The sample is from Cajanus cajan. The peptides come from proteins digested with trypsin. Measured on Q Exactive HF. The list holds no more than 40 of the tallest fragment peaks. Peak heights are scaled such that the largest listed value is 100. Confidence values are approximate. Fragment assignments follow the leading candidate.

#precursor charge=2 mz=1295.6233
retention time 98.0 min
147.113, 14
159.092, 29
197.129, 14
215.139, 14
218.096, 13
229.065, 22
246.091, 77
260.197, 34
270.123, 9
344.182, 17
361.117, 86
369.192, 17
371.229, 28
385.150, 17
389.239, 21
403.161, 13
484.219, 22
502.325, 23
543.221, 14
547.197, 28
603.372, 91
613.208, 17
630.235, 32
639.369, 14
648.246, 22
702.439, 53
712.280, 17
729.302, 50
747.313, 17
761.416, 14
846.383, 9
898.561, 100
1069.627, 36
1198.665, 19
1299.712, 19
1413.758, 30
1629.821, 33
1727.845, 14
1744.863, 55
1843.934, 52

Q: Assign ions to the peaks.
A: 147.113 [y1+]; 260.197 [y2+]; 389.239 [y3+]; 502.325 [y4+]; 603.372 [y5+]; 702.439 [y6+]; 898.561 [y8+]; 1069.627 [y10+]; 1198.665 [y11+]; 1299.712 [y12+]; 1413.758 [y13+]; 1629.821 [y15+]; 1744.863 [y16+]; 1843.934 [y17+]; 246.091 [b2+]; 361.117 [b3+]; 547.197 [b4+]; 648.246 [b5+]; 747.313 [b6+]; 846.383 [b7+]; 371.229 [y3-H2O+]; 1727.845 [y16-NH3+]; 229.065 [b2-NH3+]; 630.235 [b5-H2O+]; 729.302 [b6-H2O+]; 218.096 [a2+]; 197.129 [internal PV]; 215.139 [internal TL]; 344.182 [internal TLE]; 385.150 [internal DWT-H2O]; 403.161 [internal DWT]; 639.369 [internal PVVTLE]; 159.092 [immonium W]

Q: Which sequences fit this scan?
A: NMDWTVVDSENTEGNPVVTLELK
Posterior probability: 99%
Next best: n/a

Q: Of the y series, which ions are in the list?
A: y1, y2, y3, y4, y5, y6, y8, y10, y11, y12, y13, y15, y16 and y17.

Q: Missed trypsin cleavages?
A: No missed cleavages.

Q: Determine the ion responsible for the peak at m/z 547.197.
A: At m/z 547.197 the ion is b4+, which denotes the first 4 residues (NMDW), charge 1+.

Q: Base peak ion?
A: At m/z 898.561: y8+, corresponding to the last 8 residues (PVVTLELK), charge 1+.